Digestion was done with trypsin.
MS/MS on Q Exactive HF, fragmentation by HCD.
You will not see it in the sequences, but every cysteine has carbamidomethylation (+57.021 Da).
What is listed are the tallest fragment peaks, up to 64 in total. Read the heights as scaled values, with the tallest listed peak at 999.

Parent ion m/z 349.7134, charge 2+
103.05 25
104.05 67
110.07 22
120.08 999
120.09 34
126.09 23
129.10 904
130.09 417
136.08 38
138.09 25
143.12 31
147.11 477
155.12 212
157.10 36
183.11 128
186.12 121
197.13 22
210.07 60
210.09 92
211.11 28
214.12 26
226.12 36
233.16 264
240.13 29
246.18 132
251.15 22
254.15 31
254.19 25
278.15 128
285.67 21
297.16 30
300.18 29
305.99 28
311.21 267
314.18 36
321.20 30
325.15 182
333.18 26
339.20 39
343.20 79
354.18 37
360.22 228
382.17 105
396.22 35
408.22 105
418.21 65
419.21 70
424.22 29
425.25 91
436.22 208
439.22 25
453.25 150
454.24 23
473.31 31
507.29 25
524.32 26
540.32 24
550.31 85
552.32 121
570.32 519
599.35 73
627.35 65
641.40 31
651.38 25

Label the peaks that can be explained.
147.11 (y1 +K); 246.18 (y2 +V); 360.22 (y3 +N); 473.31 (y4 +I); 641.40 (y6 +VS(-18.01)); 321.20 (y6²⁺); 157.10 (b2 +GV); 226.12 (b3 +S(-18.01)); 339.20 (b4 +I); 453.25 (b5 +N); 552.32 (b6 +V); 130.09 (y1-NH3); 343.20 (y3-NH3); 524.32 (y5-H2O); 436.22 (b5-NH3); 129.10 (a2); 311.21 (a4); 425.25 (a5); 297.16 (internal-S(-18.01)IN); 396.22 (internal-VS(-18.01)IN)

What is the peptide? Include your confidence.
GVS(-18.01)INVK, probability 90%

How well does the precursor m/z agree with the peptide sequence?
The mass error is 0.0 ppm, as the calculated m/z is 349.7134.

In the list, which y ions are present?
y1, y2, y3, y4 and y6.

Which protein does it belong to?
(R)-2-hydroxy-4-methylpentanoate CoA-transferase (hadA, Q5U921), residues 70 to 76.